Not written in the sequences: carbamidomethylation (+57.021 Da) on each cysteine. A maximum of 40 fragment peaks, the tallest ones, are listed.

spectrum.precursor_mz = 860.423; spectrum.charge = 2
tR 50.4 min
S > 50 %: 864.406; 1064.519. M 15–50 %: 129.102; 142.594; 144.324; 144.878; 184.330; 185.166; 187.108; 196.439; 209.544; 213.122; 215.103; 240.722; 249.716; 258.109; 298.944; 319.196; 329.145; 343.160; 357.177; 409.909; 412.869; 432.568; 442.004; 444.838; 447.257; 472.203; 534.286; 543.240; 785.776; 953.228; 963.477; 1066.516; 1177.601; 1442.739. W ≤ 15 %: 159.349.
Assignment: DVQEALTVSNESQTAK, 99%
Elemental formula: C70H118N20O30 | Source protein: F-actin-capping protein subunit alpha (capza1a, A0A671TFN8)
Peaks accounted for: 129.102: y(1)-H2O+; 187.108: a(2)+; 215.103: b(2)+; 258.109: internal QE; 319.196: y(3)+; 329.145: internal QEA; 343.160: b(3)+; 357.177: internal VQE; 447.257: y(4)+; 472.203: b(4)+; 534.286: y(5)+; 543.240: b(5)+; 864.406: y(8)+; 963.477: y(9)+; 1064.519: y(10)+; 1177.601: y(11)+

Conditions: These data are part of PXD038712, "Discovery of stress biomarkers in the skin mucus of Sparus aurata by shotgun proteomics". Sample organism: Sparus aurata. Conditions of this sample: material: skin mucus; treatment: hypoxia. The protease used was trypsin. The mass spectrometer was Q Exactive.